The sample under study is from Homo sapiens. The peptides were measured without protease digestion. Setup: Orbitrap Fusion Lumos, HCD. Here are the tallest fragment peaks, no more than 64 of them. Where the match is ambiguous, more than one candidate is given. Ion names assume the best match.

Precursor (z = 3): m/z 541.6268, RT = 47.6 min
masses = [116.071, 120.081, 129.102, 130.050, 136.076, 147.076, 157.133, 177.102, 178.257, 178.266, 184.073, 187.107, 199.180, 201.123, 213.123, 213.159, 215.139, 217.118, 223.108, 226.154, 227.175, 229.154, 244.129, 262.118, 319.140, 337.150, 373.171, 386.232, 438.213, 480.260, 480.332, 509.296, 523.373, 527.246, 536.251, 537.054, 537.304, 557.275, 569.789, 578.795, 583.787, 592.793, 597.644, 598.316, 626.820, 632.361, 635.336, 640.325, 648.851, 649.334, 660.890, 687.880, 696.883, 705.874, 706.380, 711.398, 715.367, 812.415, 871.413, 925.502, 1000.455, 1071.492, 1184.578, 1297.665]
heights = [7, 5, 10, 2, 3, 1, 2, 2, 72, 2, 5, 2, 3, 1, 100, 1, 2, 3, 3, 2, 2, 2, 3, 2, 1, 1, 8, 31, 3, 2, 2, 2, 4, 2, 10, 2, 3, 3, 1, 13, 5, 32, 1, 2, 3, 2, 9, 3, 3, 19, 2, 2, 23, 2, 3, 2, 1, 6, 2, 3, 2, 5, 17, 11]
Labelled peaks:
116.07: y1 +P
213.12: y2 +P
244.13: b2 +KD
373.17: b3 +E
598.32: b5 +PK
871.41: b8 +SGE
1000.46: b9 +E
1071.49: b10 +A
536.25: b10²⁺
1184.58: b11 +L
592.79: b11²⁺
1297.67: b12 +I
649.33: b12²⁺
705.87: b13²⁺ +I
527.25: b10-H2O²⁺
583.79: b11-H2O²⁺
640.33: b12-H2O²⁺
199.18: internal-LI-CO
226.15: internal-PK
227.18: internal-LI
706.38: b13²⁺ M+1
Best hit: KDEPKSGEEALIIPP (almost certain)
Modified residues: none
Elemental formula: C72H119N17O25
Calculated monoisotopic mass: 1621.8563 Da
Precursor error: +1.4 ppm
From protein: Integral membrane protein 2B (ITM2B, Q9Y287)
Protein positions: 17-31
Organism: Homo sapiens
Observed mass: 1621.859 Da
Order taken from the database: K1-D2, P4-K5, S6-E8